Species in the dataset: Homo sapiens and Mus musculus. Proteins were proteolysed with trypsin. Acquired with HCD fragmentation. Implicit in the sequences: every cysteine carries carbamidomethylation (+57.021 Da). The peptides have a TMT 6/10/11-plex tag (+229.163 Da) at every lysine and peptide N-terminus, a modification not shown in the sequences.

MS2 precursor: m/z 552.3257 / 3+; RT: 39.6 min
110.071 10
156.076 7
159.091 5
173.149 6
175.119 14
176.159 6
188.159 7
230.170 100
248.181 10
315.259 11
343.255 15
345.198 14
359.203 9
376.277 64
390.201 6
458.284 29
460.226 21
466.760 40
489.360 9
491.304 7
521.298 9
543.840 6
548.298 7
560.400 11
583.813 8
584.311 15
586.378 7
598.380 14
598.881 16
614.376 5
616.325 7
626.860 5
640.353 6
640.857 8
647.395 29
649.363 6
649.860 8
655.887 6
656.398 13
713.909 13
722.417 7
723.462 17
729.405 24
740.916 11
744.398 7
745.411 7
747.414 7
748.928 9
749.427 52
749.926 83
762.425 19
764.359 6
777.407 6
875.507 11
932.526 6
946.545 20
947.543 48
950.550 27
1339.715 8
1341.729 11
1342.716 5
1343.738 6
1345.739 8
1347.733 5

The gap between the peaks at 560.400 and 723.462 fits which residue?
Observed difference: 163.062. Matching residue: tyrosine (Y). Residue mass: 163.063.

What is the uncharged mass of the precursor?
The m/z less the proton mass (1.00728), all multiplied by 3, is 1653.955 Da.

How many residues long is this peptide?
It has 8 residues.

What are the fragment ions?
intact tag at 230.170, b1 at 345.198, y1 at 376.277, b2 at 460.226, b4^2+ at 466.760, y2 at 489.360, b5^2+ at 548.298, y3 at 560.400, b6^2+ at 583.813, y6^2+ at 598.380, y6^2+ 13C at 598.881, b7^2+ at 640.353, b7^2+ 13C at 640.857, y7^2+ at 655.887, y4 at 723.462

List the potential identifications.
DDKDYALK
Confidence in the match: near certain, 99%